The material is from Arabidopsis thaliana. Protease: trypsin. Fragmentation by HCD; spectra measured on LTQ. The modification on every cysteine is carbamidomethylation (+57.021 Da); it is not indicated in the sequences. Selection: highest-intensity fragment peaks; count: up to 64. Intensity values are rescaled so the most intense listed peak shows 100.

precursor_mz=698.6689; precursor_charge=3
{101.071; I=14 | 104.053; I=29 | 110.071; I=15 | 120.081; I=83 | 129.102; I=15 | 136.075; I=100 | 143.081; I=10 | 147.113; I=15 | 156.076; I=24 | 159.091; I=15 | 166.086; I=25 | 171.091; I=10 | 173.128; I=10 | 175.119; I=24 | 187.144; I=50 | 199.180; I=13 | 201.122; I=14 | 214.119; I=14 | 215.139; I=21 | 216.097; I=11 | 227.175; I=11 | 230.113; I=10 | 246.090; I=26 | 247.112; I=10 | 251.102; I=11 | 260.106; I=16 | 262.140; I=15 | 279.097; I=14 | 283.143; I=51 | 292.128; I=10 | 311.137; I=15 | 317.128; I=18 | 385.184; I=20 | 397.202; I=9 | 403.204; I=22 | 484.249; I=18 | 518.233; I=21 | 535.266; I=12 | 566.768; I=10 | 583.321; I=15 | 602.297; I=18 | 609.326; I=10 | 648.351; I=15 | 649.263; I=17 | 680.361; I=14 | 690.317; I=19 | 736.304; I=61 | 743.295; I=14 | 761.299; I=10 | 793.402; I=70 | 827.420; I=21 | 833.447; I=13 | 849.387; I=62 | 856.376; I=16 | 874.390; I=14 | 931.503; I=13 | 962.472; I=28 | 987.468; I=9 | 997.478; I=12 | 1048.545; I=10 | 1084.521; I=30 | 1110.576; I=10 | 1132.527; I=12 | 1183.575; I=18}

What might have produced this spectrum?
MQTQISETNVILSMDNNR
Reliability: 0.99

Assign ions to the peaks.
y(1) at 175.12; y(3) at 403.20; y(4) at 518.23; y(6) at 736.30; y(7) at 849.39; y(8) at 962.47; b(2) at 260.11; b(5) at 602.30; b(10) at 1132.53; immonium Q at 101.07; immonium M at 104.05

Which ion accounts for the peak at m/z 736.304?
The peak at m/z 736.304 belongs to y(6), i.e. the last 6 residues (SMDNNR), charge 1+.